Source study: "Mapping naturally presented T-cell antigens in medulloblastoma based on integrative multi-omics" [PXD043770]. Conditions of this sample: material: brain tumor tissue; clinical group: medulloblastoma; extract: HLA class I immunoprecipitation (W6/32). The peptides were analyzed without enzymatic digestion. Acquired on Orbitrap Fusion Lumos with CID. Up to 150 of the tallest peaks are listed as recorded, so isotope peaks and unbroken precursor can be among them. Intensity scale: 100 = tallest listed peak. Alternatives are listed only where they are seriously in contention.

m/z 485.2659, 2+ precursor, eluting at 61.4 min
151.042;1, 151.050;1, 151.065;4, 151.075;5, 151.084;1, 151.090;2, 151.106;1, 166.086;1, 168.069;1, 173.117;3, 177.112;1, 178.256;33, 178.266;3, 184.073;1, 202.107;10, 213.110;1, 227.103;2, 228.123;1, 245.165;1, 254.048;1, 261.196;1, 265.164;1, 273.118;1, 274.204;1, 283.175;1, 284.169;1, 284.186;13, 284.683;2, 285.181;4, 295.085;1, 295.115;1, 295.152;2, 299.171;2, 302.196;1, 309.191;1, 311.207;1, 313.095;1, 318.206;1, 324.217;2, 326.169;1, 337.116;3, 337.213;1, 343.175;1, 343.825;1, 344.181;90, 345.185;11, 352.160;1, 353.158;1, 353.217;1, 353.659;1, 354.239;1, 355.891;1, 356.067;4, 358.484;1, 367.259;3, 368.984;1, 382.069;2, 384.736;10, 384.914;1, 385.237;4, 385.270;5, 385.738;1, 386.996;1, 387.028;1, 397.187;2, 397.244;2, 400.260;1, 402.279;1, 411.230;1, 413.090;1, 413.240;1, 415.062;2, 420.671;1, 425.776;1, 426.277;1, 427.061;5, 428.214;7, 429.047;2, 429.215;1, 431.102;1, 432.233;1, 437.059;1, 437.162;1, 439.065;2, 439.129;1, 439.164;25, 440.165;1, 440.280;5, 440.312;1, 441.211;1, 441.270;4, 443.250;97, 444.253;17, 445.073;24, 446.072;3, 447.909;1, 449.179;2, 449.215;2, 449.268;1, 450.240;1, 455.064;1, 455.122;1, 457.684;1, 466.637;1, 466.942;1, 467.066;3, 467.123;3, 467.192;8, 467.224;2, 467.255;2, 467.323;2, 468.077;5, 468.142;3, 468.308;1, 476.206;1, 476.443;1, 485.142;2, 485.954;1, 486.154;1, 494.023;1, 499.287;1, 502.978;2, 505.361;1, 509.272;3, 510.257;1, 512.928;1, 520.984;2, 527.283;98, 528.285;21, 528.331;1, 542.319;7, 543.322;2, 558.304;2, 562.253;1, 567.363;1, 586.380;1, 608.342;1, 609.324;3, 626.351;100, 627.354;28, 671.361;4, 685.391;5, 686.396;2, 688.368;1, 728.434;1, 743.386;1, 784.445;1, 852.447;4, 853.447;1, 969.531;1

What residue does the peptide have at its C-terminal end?
Valine [V].

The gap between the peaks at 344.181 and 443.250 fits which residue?
The observed gap, 99.069, agrees with the residue mass of valine (V), 99.068.

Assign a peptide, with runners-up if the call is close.
- GQIEVVPEV [0.99]

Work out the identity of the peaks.
344.181: y3; 443.250: y4; 542.319: y5; 671.361: y6; 784.445: y7; 299.171: b3; 428.214: b4; 527.283: b5; 626.351: b6; 852.447: b8; 326.169: y3-H2O; 509.272: b5-H2O; 510.257: b5-NH3; 608.342: b6-H2O; 609.324: b6-NH3; 499.287: a5; 969.531: p; 227.103: internal PE; 441.270: internal IEVV; 345.185: y3 M+1; 429.215: b4 M+1; 444.253: y4 M+1; 528.285: b5 M+1; 543.322: y5 M+1; 627.354: b6 M+1; 853.447: b8 M+1

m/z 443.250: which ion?
What appears at m/z 443.250 is y4, namely the last 4 residues (VPEV), charge 1+.

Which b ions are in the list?
b3, b4, b5, b6 and b8.